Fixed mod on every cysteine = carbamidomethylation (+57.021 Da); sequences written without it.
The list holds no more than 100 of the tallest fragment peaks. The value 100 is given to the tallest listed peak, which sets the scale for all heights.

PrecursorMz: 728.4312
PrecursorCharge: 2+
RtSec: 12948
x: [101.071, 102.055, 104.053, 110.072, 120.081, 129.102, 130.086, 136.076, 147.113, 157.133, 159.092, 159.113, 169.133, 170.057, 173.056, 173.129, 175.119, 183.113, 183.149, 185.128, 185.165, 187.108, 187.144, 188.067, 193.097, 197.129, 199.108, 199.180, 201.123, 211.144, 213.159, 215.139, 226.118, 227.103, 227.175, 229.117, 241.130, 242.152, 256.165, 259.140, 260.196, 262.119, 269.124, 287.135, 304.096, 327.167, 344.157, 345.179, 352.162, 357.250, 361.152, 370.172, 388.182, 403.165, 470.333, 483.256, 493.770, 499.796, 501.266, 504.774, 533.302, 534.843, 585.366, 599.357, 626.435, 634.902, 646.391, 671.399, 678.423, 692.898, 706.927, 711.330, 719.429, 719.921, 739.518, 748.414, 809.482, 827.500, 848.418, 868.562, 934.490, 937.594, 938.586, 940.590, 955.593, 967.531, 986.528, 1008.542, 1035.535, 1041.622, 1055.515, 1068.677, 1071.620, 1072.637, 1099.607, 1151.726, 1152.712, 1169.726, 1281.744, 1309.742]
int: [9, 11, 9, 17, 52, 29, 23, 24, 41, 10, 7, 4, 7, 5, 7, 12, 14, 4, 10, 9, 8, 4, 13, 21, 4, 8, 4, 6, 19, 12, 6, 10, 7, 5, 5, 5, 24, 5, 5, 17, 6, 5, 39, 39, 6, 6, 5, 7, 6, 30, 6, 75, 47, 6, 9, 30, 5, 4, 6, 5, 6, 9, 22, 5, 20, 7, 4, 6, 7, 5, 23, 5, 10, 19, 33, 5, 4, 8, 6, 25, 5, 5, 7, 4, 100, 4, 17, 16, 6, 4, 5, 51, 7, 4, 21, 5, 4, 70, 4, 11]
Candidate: (carb)-GSVTLSEIRLPLK
Conf.: near certain, 99%
Next best: nothing close
Modifications: carbamylation on the N-terminus
Formula: C64H114N18O20
Calculated monoisotopic mass: 1454.8457 Da
Precursor mass error: +1.5 ppm
Backbone bonds with an ion: 12 of 12
Species: Homo sapiens
Order not fixed by the main ion series: none
Assigned peaks: y(1) at 147.11; y(2) at 260.20; y(3) at 357.25; y(4) at 470.33; y(5) at 626.44; y(6) at 739.52; y(7) at 868.56; y(8) at 955.59; y(9) at 1068.68; y(9)^2 at 534.84; y(10) at 1169.73; y(10)^2 at 585.37; y(11)^2 at 634.90; y(12)^2 at 678.42; b(2) at 188.07; b(3) at 287.14; b(4) at 388.18; b(5) at 501.27; b(9) at 986.53; b(9)^2 at 493.77; b(10) at 1099.61; b(12) at 1309.74; y(1)-H2O at 129.10; y(1)-NH3 at 130.09; b(2)-H2O at 170.06; b(3)-H2O at 269.12; b(4)-H2O at 370.17; b(5)-H2O at 483.26; a(3) at 259.14; a(10) at 1071.62; a(12) at 1281.74; p-H2O^2 at 719.43; p-NH3^2 at 719.92; int(SV-CO) at 159.11; int(VT-CO) at 173.13; int(VT-H2O) at 183.11; int(LP-CO) at 183.15; int(SV) at 187.11; int(TL-CO) at 187.14; int(TL-H2O) at 197.13; int(VT) at 201.12; int(LP) at 211.14; int(TL) at 215.14; imm. E at 102.06

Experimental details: The analysed material came from Homo sapiens. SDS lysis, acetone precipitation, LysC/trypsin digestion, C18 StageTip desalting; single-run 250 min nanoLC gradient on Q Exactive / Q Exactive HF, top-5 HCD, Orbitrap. Sample details: material: cell line; strain: SNU119. Proteolytic enzyme: trypsin. These are HCD spectra.